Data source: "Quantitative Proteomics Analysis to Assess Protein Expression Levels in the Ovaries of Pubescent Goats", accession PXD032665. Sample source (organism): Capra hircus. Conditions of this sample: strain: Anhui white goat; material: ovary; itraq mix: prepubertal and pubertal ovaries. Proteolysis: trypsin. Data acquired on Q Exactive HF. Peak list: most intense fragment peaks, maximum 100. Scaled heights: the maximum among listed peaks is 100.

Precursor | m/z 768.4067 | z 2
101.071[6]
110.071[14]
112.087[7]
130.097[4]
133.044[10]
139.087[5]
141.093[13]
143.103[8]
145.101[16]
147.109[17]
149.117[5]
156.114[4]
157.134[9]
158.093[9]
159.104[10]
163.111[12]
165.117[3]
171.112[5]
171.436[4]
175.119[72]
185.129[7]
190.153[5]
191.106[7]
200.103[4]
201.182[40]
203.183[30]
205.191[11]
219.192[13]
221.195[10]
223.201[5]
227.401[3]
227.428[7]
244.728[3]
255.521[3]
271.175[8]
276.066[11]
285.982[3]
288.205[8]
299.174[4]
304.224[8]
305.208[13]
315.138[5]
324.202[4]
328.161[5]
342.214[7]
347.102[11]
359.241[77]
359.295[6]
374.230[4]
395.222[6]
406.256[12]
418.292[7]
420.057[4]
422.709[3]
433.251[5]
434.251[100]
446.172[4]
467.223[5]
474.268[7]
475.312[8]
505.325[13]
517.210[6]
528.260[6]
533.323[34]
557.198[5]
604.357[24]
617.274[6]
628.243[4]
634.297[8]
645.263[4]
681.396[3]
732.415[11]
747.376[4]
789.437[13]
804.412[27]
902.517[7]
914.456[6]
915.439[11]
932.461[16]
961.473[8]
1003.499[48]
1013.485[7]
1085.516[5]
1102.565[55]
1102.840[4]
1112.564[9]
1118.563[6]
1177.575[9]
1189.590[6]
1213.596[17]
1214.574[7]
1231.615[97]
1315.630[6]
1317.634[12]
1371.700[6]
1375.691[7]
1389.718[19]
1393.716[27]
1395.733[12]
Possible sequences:
1) (itraq8)-EVAQGLC(cam)DAIR (confidence 0.99)
Formula: C57[13C]7H110N19[15N]O21S
Theoretical neutral mass: 1534.8080 Da
Matched intensity: 52%
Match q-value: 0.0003
Protein: NAD(+) hydrolase SARM1 (SARM1, A0A452DP93)
Protein positions: 111-121
Taxon: Capra hircus
Order not fixed by the main ion series: none
Explained peaks: 101.07 -> imm. Q; 112.09 -> imm. R-NH3; 133.04 -> imm. C(cam); 157.13 -> internal AI-CO; 158.09 -> y1-NH3; 171.11 -> internal VA; 175.12 -> y1; 185.13 -> internal AI; 200.10 -> internal AQ; 271.18 -> y2-NH3; 276.07 -> internal C(cam)D; 288.21 -> y2; 299.17 -> internal VAQ; 342.21 -> y3-NH3; 347.10 -> internal C(cam)DA; 359.24 -> y3; 406.26 -> a1; 434.25 -> b1; 446.17 -> internal GLC(cam)D; 474.27 -> y4; 505.33 -> a2; 533.32 -> b2; 604.36 -> b3; 617.27 -> y5-NH3; 634.30 -> y5; 732.42 -> b4; 747.38 -> y6; 789.44 -> b5; 804.41 -> y7; 902.52 -> b6; 914.46 -> y8-H2O; 915.44 -> y8-NH3; 932.46 -> y8; 1003.50 -> y9; 1102.57 -> y10; 1177.58 -> b8